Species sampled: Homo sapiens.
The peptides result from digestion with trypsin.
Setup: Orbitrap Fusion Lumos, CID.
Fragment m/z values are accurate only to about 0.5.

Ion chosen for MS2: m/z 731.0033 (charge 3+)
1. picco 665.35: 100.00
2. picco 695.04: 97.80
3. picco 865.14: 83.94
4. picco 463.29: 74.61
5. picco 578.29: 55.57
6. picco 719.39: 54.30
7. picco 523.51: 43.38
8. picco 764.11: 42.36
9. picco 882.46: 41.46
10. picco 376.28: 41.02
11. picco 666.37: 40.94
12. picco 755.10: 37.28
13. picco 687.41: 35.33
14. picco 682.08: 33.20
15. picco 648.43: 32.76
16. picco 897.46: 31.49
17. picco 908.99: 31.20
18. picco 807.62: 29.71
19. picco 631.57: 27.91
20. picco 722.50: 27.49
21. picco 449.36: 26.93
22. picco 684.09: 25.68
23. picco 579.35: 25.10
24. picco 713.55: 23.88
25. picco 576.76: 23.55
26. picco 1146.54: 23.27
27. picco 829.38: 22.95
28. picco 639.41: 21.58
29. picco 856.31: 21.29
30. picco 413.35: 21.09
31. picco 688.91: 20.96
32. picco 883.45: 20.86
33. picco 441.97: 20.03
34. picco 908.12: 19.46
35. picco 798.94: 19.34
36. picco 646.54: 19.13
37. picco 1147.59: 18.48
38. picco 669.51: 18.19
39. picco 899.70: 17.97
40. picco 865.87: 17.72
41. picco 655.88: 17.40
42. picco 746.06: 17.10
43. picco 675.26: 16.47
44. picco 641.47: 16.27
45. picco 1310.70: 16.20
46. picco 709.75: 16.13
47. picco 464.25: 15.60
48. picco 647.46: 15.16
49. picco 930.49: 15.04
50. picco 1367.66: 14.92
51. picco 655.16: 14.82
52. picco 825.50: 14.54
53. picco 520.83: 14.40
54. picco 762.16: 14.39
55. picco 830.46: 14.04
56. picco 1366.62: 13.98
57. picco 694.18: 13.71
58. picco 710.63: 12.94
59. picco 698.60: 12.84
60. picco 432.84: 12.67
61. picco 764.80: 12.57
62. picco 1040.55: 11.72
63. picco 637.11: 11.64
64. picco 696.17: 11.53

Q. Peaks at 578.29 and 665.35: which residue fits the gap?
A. That is a gap of 87.06, so it matches serine (S) (residue mass 87.03).

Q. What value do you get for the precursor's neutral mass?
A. A neutral mass of 2189.988 Da follows from (m/z − 1.00728) × 3.

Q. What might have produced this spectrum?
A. YTIGHAWTTDYGC[Carbamidomethyl]SDSK[TMT6plex]
How sure: 99%
Other contenders: -

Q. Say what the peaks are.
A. y1+ at 376.28, y2+ at 463.29, y3+ at 578.29, y4+ at 665.35, y5+ at 825.50, y5++ at 413.35, y6+ at 882.46, y7++ at 523.51, y9++ at 631.57, y10++ at 682.08, b7+ at 829.38, b8+ at 930.49, b10+ at 1146.54, b11++ at 655.16, b12+ at 1366.62, b12++ at 684.09, b13++ at 764.11, b14++ at 807.62, b15++ at 865.14, y2+ M+1 at 464.25, y3+ M+1 at 579.35, y4+ M+1 at 666.37, b7+ M+1 at 830.46, y6+ M+1 at 883.45, b10+ M+1 at 1147.59, b12+ M+1 at 1367.66